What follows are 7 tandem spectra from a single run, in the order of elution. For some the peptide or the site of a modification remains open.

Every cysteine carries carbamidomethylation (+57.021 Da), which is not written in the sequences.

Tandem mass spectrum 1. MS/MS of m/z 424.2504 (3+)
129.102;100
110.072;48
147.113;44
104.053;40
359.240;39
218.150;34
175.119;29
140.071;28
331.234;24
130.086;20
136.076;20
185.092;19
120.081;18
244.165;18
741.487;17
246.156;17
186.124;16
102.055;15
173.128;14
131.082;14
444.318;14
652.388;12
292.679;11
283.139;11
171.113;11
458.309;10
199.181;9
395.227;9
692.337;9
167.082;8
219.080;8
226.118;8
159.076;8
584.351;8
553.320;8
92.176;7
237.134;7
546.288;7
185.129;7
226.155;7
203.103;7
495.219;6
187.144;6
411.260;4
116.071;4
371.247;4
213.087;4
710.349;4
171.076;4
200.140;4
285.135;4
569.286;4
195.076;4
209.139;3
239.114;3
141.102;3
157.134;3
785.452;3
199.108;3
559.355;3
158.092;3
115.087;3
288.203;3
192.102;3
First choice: ETNGKPTVILAK - 0.90
Mods: none
Monoisotopic mass: 1269.7293 Da
Bond coverage: 5 of 11
Order not fixed by the main ion series: E1-K5, P6-V8
Assigned peaks: 147.113 (y1) | 218.150 (y2) | 331.234 (y3) | 444.318 (y4) | 741.487 (y7) | 371.247 (y7²⁺) | 129.102 (y1-H2O) | 130.086 (y1-NH3) | 200.140 (y2-H2O) | 213.087 (b2-H2O) | 710.349 (b7-H2O) | 102.055 (a1) | 203.103 (a2) | 411.260 (internal PTVI)

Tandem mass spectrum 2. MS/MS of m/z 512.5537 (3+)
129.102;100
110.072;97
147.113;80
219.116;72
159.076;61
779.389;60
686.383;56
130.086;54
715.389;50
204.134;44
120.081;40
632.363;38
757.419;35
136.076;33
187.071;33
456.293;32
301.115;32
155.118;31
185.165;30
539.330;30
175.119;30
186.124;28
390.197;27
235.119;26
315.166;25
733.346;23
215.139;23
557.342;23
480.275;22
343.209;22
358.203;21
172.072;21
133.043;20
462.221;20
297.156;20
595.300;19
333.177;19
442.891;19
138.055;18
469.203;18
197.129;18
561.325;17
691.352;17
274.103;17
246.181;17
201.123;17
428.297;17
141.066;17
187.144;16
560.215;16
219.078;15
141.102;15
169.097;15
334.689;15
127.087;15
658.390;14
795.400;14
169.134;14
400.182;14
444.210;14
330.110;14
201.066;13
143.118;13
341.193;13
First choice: not identified

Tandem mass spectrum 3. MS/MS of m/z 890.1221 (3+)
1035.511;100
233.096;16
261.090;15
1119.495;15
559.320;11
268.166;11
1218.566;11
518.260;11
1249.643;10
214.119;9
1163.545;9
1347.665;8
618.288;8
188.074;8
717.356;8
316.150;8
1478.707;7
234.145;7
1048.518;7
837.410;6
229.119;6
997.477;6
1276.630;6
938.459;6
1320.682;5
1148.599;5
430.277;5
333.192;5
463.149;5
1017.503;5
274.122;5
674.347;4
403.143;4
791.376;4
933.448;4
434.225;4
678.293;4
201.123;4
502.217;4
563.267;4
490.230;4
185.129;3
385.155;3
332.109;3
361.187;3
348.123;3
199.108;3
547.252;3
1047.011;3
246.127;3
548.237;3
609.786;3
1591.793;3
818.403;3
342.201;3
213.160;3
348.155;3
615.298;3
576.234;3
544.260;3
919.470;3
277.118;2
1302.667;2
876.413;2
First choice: none found
Several fragments fit a peptide of similar m/z: MESDLVELCLMAIDEKLDEAESK, 3+, precursor 890.08. Ions: 234.145 (y2) | 261.090 (b2) | 348.123 (b3) | 434.225 (y4) | 463.149 (b4) | 563.267 (y5) | 576.234 (b5) | 678.293 (y6) | 791.376 (y7) | 919.470 (y8) | 1048.518 (y9) | 1163.545 (y10) | 1276.630 (y11) | 1347.665 (y12) | 1478.707 (y13) | 1591.793 (y14)

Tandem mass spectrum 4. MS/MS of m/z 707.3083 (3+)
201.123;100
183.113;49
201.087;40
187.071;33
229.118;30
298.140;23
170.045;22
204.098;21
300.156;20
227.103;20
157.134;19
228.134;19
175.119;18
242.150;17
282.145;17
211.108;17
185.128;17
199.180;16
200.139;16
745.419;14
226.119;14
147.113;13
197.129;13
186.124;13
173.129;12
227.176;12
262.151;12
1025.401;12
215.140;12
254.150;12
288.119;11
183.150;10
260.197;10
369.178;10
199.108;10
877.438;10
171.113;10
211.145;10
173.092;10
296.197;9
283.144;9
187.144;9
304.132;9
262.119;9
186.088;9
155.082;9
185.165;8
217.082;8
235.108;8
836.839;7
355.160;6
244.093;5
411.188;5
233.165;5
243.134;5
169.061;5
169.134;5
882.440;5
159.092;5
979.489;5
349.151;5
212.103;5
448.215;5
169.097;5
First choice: none found

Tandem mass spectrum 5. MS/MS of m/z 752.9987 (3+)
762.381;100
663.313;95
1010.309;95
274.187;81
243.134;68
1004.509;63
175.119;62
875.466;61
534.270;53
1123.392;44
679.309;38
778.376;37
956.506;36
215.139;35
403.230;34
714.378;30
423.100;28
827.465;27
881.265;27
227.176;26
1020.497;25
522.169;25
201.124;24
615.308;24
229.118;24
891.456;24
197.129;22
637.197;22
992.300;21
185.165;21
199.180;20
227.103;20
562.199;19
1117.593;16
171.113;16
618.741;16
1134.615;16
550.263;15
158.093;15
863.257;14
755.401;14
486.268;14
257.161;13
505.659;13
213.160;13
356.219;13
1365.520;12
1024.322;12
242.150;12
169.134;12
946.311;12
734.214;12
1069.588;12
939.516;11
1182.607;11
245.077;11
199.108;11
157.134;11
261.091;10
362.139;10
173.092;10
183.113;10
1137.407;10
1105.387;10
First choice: unassigned

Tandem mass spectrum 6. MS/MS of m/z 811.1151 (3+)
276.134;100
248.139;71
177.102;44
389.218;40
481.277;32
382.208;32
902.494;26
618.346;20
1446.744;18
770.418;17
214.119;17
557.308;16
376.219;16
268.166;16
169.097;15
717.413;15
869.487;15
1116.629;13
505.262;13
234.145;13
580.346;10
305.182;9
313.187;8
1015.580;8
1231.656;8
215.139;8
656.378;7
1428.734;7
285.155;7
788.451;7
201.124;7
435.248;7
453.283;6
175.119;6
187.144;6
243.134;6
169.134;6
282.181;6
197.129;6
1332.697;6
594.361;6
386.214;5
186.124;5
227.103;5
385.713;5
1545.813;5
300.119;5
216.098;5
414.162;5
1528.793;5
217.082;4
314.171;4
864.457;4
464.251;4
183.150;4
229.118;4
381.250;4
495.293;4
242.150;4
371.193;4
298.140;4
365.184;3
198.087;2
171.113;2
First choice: not identified

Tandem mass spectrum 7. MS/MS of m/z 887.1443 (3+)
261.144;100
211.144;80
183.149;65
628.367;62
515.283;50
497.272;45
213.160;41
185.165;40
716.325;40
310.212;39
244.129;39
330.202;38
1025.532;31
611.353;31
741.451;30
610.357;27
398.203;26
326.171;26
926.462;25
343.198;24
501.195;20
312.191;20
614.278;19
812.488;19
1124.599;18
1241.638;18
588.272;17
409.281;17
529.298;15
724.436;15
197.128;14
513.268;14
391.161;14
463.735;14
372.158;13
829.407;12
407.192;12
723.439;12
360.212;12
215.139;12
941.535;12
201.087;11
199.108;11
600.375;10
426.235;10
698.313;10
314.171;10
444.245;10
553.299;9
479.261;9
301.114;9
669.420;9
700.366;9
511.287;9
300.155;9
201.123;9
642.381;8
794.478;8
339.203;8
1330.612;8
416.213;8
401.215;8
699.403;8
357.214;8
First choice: unassigned

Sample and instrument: The sample comes from Aliivibrio salmonicida LFI1238. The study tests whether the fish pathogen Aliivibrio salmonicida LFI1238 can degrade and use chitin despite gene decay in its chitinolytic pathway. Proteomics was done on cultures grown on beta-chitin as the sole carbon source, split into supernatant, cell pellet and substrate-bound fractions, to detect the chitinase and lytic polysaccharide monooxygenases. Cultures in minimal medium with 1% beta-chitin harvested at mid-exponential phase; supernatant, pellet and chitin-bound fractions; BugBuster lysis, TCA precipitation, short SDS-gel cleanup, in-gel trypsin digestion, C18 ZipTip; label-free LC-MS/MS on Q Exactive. Experimental condition: strain: LFI1238; medium: minimal medium with 1% beta-chitin as sole carbon source; time: mid-exponential phase. The proteins had been digested by trypsin. MS instrument: Q Exactive | fragmentation: HCD.